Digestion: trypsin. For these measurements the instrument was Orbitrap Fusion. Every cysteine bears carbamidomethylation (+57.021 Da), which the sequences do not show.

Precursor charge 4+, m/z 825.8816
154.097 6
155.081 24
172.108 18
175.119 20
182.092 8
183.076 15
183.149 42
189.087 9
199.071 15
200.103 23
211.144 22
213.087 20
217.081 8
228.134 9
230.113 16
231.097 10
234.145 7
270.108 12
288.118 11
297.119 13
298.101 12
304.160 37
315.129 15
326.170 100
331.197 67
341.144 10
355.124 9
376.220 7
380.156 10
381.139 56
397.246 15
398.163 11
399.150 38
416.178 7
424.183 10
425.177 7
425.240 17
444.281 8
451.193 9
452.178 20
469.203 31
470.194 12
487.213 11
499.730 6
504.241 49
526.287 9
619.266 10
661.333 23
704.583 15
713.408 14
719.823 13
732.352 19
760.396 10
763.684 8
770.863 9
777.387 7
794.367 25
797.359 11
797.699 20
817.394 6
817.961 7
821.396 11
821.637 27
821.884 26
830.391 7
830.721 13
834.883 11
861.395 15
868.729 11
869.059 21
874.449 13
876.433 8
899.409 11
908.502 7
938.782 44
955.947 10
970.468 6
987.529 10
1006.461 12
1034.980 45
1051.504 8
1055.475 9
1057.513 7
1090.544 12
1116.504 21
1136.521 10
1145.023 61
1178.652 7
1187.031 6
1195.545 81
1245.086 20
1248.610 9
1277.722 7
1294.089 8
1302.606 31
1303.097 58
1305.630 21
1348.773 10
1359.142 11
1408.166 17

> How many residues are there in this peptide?
The peptide is 30 residues long.

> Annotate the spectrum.
y1 +R 175.119, y2 +E 304.160, y4 +AE 504.241, y5 +D 619.266, y6 +I 732.352, y7 +E 861.395, y8(2+) +H 499.730, y9 +G 1055.475, y14(2+) 834.883, y15(2+) +E 899.409, y16(2+) +L 955.947, y17(2+) +T 1006.461, y18(2+) +G 1034.980, y19(2+) +Y 1116.504, y20(2+) +G 1145.023, y20(3+) 763.684, y21(2+) +T 1195.545, y21(3+) 797.359, y22(2+) +V 1245.086, y22(3+) 830.391, y23(2+) +D 1302.606, y23(3+) 868.729, y24(2+) +L 1359.142, y25(3+) +P 938.782, b2 +QA 200.103, b3 +D 315.129, b4 +T 416.178, b5 +A 487.213, y20-NH3(2+) 1136.521, y21-NH3(2+) 1187.031, y23-NH3(2+) 1294.089, b2-H2O 182.092, b2-NH3 183.076, b3-H2O 297.119, b3-NH3 298.101, b4-H2O 398.163, b4-NH3 399.150, b5-H2O 469.203, b5-NH3 470.194, b8-H2O 794.367, b11-H2O 1051.504, a2 172.108, prec-NH3(4+) 821.637, internal PL-CO 183.149, internal DT-CO 189.087, internal DT-H2O 199.071, internal PL 211.144, internal DT 217.081, internal ADT-H2O 270.108, internal ADT 288.118, internal PLD 326.170, internal PLDV 425.240, internal PLDVT 526.287, y21(3+)+i 797.699, prec-NH3(4+)+i 821.884, y22(3+)+i 830.721, y23(3+)+i 869.059, y23(2+)+i 1303.097

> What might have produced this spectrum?
1. QADTAPLDVTGYGTLEEREAQGHEIDAEER, strong, 90%